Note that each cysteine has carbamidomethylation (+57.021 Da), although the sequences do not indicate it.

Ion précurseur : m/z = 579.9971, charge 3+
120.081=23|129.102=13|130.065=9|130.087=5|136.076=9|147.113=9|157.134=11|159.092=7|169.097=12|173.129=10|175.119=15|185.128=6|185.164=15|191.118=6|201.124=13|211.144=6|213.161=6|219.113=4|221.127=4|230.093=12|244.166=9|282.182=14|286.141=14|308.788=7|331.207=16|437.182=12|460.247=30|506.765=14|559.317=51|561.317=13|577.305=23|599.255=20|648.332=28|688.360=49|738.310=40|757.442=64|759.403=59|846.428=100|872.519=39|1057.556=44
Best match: VLPAILDGLSAEVEGVR
Conf.: 99%
Next best: n/a
Elemental formula: C77H132N20O25
Calculated mass: 1736.9672 Da
Mass error: +1.3 ppm
Explained intensity: 51%
Measured neutral mass: 1736.969 Da
Residues the ladder does not order: V1-L2, P3-L9, G15-V16
Peak annotations:
120.081=23 ?|129.102=13 ?|130.065=9 ?|130.087=5 ?|136.076=9 ?|147.113=9 ?|157.134=11 internal AI-CO|159.092=7 ?|169.097=12 internal PA|173.129=10 internal LS-CO|175.119=15 y1|185.128=6 internal AI|185.164=15 a2|191.118=6 ?|201.124=13 internal LS|211.144=6 internal LP|213.161=6 b2|219.113=4 ?|221.127=4 ?|230.093=12 ?|244.166=9 ?|282.182=14 internal LPA|286.141=14 internal LDG|308.788=7 ?|331.207=16 y3|437.182=12 ?|460.247=30 y4|506.765=14 ?|559.317=51 y5|561.317=13 ?|577.305=23 ?|599.255=20 ?|648.332=28 ?|688.360=49 y6|738.310=40 ?|757.442=64 ?|759.403=59 y7|846.428=100 y8|872.519=39 ?|1057.556=44 ?

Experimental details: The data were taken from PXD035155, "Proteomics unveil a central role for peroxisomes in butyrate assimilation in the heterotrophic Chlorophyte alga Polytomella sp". Sample origin: Polytomella sp. SAG 198.80. Sample details: strain: SAG 198.80; material: cells; medium: HBP medium with butyrate (1 gC/L); time: exponential growth phase. The digestion used trypsin. Data acquired on Q Exactive HF.